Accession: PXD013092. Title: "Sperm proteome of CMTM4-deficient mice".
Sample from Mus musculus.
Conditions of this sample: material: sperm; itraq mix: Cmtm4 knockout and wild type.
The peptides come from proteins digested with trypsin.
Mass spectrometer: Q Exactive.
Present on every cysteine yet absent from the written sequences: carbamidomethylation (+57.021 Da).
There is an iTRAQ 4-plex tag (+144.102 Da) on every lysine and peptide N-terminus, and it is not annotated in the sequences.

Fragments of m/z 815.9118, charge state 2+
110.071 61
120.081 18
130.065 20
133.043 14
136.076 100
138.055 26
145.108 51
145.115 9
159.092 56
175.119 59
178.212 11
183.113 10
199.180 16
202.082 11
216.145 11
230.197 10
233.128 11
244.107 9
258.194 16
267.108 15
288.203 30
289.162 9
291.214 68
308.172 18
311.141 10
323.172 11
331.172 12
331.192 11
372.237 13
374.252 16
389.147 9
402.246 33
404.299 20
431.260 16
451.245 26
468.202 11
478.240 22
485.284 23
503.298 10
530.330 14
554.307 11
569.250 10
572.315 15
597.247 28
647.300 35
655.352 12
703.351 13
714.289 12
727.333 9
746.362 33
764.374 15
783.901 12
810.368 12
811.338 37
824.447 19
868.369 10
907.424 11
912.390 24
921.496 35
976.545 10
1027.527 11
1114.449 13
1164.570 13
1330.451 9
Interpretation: YCELPPYLCK
Reliability: firm
Modified residues: only the fixed ones | Calculated mass: 1629.8139 Da | Explained intensity: 29% | Neutral mass: 1629.809 Da
Matched peaks: 291.214 y(1), 451.245 y(2), 824.447 y(5), 921.496 y(6), 308.172 b(1), 468.202 b(2), 597.247 b(3), 569.250 a(3), 133.043 imm C(cam), 136.076 imm Y, 145.108 intact tag